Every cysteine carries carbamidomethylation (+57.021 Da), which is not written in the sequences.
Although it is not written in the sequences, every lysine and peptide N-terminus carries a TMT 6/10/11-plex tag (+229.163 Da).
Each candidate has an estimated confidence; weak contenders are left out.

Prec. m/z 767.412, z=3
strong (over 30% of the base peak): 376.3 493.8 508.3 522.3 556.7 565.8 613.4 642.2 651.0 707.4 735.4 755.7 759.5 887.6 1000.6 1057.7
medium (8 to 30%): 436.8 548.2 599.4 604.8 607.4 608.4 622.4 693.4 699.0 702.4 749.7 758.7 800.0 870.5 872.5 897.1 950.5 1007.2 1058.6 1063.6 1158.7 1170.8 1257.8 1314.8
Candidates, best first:
#1 YDVQHNGSLGLQGTAELLR, very high, 99%
Mods: only the fixed ones; Theoretical neutral mass: 2299.2123 Da; Cleavages seen: 15 of 18; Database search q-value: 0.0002; Source protein: Inositol hexakisphosphate and diphosphoinositol-pentakisphosphate kinase 1 (PPIP5K1, Q6PFW1); Organism: Homo sapiens; Residues whose order the peaks leave open: Y1-D2, T14-E16
Peak annotations: 436.8 (b5²⁺); 493.8 (b6²⁺); 508.3 (b2); 522.3 (b7²⁺); 565.8 (b8²⁺ or y16³⁺); 607.4 (b3); 613.4 (b9-H2O²⁺); 622.4 (b9²⁺); 651.0 (b10²⁺); 702.4 (y6); 707.4 (b11²⁺); 735.4 (b4); 759.5 (y7); 800.0 (b13²⁺); 870.5 (y8-NH3); 872.5 (b5); 887.6 (y8); 897.1 (y17²⁺); 950.5 (b16²⁺); 1000.6 (y9); 1007.2 (b17²⁺); 1057.7 (y10); 1058.6 (y10 isotope); 1063.6 (b18²⁺); 1170.8 (y11); 1257.8 (y12); 1314.8 (y13)

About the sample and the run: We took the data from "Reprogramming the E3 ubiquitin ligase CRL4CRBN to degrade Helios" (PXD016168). Origin (species): Homo sapiens. Experimental condition: run type: fraction series; strain: Jurkat; material: cells; health: T-cell acute lymphoblastic leukemia cell line; time: 4 hours; tmt channels: vehicle (DMSO) x3, ALV1 1 µM, ALV2 1 µM; fraction: 22. Digest: trypsin. Instrument = Orbitrap Fusion Lumos; fragmentation = CID. The fragment scans are low resolution (about ±0.5 m/z).